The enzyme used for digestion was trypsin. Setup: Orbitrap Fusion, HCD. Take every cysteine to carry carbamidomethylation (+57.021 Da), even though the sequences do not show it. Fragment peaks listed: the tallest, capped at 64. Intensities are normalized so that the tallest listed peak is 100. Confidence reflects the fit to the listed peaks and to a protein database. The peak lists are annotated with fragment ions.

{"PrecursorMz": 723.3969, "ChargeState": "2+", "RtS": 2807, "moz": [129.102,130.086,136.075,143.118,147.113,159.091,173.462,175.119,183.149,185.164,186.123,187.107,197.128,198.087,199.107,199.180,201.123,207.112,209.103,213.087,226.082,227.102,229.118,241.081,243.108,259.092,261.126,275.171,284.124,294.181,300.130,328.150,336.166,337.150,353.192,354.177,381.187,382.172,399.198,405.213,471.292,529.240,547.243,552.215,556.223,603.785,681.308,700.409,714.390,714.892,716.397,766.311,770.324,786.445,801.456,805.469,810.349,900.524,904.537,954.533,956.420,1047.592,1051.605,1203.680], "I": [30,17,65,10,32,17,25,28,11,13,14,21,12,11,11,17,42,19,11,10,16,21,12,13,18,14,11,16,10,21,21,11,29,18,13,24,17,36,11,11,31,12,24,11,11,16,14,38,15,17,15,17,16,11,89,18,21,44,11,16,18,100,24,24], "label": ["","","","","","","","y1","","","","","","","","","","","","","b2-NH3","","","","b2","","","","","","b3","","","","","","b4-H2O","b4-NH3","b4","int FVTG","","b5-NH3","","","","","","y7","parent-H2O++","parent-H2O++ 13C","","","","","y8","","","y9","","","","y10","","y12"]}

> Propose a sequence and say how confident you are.
QNGVFVTGGAINLR
Estimated confidence: very strong